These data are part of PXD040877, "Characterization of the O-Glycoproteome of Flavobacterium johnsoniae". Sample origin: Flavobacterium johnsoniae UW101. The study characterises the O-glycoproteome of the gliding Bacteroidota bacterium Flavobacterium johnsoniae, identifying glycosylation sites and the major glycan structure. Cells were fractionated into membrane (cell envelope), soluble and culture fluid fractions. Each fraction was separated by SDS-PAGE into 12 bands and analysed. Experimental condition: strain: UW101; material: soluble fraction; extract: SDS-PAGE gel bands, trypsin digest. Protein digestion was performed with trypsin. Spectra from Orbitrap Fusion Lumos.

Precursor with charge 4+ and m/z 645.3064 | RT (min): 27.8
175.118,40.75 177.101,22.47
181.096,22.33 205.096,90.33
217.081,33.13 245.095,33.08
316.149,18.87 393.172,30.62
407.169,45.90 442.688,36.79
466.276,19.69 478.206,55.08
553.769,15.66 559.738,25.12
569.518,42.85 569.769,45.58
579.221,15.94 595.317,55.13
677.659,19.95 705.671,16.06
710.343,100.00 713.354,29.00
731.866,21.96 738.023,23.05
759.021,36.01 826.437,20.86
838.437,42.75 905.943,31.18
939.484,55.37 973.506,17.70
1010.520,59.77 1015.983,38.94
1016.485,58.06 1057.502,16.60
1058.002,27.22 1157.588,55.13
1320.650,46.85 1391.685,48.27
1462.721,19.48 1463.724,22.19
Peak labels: [(175.12, "y1 +R"), (466.28, "y3 +YK"), (595.32, "y4 +E"), (710.34, "y5 +D"), (838.44, "y6 +K"), (939.48, "y7 +T"), (1010.52, "y8 +A"), (1157.59, "y9 +F"), (1320.65, "y10 +Y"), (1391.69, "y11 +A"), (1462.72, "y12 +A"), (731.87, "y12^2"), (905.94, "y16^2"), (1015.98, "y18^2 +GY"), (677.66, "y18^3"), (759.02, "y20^3 +PM[Oxidation]"), (569.52, "y20^4"), (205.10, "b2 +FG"), (177.10, "a2"), (245.10, "internal PM[Oxidation]"), (579.22, "internal PM[Oxidation]GYGG"), (569.77, "y20^4 M+1"), (1016.49, "y18^2 M+1"), (1463.72, "y12 M+1")]
Interpretation: FGVPM[Oxidation]GYGGPHAAYFATKDEYKR (99%)
Chemical formula: C119H168N30O33S
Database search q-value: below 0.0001
Organism: Flavobacterium johnsoniae
Neutral mass: 2577.196 Da